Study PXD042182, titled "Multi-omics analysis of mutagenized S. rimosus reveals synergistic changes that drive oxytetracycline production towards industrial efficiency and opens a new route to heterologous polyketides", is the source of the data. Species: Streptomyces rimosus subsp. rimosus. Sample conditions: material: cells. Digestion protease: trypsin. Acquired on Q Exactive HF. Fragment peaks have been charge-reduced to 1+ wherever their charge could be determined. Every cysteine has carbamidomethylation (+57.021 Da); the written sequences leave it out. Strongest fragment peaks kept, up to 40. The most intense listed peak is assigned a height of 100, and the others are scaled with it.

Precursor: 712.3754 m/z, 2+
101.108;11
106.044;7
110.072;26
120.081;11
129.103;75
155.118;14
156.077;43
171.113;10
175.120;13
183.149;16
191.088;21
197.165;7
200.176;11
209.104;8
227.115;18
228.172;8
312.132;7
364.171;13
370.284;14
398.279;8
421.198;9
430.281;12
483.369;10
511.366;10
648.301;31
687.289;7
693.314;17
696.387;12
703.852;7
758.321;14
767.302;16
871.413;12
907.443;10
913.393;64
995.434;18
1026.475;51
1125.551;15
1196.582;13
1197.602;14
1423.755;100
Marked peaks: 1423.76: p | 913.39: y9 | 1026.48: y10 | 156.08: y1 | 110.07: H immonium | 227.12: y2 | 693.31: y7 | 1125.55: y11 | 370.28: a4 | 364.17: y3 | 1196.58: y12 | 101.11: a1 | 200.18: a2 | 511.37: b5 | 171.11: VA internal | 483.37: a5 | 421.20: y4 | 209.10: y2-H2O | 398.28: b4 | 228.17: b2 | 703.85: p-NH3²⁺
Match: KVAVLGYGSQGHAH
Reliability: 99%
Monoisotopic mass: 1422.7368 Da | Precursor error: -0.4 ppm | Bond coverage: 9 of 13 | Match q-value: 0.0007 | Organism: Streptomyces rimosus | Neutral mass: 1422.736 Da | Stretches of unproven order: K1-V2, G6-Y7, G8-Q10